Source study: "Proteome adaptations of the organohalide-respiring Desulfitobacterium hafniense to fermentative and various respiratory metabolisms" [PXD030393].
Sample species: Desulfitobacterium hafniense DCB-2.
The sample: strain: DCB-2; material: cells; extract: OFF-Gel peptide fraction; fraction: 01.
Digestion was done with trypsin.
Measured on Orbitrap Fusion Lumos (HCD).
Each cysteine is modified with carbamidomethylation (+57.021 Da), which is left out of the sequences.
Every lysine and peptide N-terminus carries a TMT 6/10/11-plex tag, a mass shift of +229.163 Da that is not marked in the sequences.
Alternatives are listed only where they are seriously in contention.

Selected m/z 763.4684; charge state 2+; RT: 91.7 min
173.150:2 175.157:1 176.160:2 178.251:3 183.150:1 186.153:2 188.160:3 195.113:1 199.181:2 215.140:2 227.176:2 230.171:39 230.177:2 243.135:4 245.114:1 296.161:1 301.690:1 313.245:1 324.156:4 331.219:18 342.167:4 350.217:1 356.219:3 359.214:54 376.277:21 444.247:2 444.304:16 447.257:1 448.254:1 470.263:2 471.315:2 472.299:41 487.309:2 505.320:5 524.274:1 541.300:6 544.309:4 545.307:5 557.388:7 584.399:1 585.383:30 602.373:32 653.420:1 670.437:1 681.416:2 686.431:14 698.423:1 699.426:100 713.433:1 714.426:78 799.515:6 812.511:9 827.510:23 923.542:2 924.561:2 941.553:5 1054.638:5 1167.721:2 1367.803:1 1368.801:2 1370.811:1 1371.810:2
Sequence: EIIELPPEK
Est. probability: 0.99
Alternative assignments: none
Modified residues: only the fixed ones
Intensity explained: 89%
Bond coverage: 8 of 8
Protein match: Electron-transferring-flavoprotein dehydrogenase (Dhaf_2774, B8FX79)
Residues: 187-195
Species: Desulfitobacterium hafniense
Labelled peaks:
ion	m/z
PP internal	195.113
II-CO internal	199.181
IE-CO internal	215.140
II internal	227.176
cleaved tag	230.171
IE internal	243.135
PPE internal	324.156
a1	331.219
y4²⁺	350.217
IIE internal	356.219
b1	359.214
y1	376.277
a2	444.304
b2	472.299
y2-H2O	487.309
y2	505.320
a3	557.388
b3	585.383
y3	602.373
y4-H2O	681.416
a4	686.431
y4	699.426
b4	714.426
a5	799.515
y5	812.511
b5	827.510
y6-H2O	923.542
b6	924.561
y6	941.553
y7	1054.638
y8	1167.721